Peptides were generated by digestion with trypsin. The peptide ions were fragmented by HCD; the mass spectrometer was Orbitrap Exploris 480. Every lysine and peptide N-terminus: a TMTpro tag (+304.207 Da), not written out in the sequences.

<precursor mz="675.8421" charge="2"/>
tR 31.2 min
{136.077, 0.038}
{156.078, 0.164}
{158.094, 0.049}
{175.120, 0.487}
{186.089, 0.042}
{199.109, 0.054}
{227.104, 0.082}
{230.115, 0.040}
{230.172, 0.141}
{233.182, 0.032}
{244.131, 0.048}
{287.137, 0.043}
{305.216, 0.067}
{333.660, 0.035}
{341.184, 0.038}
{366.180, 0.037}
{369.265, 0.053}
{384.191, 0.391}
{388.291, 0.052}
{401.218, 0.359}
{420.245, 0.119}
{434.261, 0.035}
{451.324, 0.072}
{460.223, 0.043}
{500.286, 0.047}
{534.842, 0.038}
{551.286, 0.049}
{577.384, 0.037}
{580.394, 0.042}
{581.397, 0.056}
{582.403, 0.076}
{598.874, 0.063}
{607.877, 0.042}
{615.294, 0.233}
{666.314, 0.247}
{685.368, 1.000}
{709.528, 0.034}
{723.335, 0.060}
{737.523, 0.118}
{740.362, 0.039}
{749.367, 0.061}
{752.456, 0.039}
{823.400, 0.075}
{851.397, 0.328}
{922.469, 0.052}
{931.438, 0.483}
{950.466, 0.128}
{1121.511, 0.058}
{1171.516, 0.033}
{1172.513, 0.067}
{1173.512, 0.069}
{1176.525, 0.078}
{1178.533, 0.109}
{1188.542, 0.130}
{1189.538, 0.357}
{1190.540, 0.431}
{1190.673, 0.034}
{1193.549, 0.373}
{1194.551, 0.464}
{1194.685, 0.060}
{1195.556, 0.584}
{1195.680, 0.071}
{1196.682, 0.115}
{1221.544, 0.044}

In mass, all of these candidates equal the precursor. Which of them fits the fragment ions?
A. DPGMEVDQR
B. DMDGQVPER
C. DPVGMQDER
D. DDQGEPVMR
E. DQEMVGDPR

B, sequence DMDGQVPER.

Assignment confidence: 0.99
Peak annotations: 158.09 (y1-NH3+) | 175.12 (y1+) | 186.09 (internal-GQ) | 199.11 (internal-PE-CO) | 227.10 (internal-PE) | 287.14 (y2-NH3+) | 305.22 (tag ion) | 384.19 (y3-NH3+) | 401.22 (y3+) | 420.25 (b1+) | 500.29 (y4+) | 551.29 (b2+) | 666.31 (b3+) | 685.37 (y6+) | 723.34 (b4+) | 823.40 (a5+) | 851.40 (b5+) | 922.47 (a6+) | 931.44 (y8+) | 950.47 (b6+)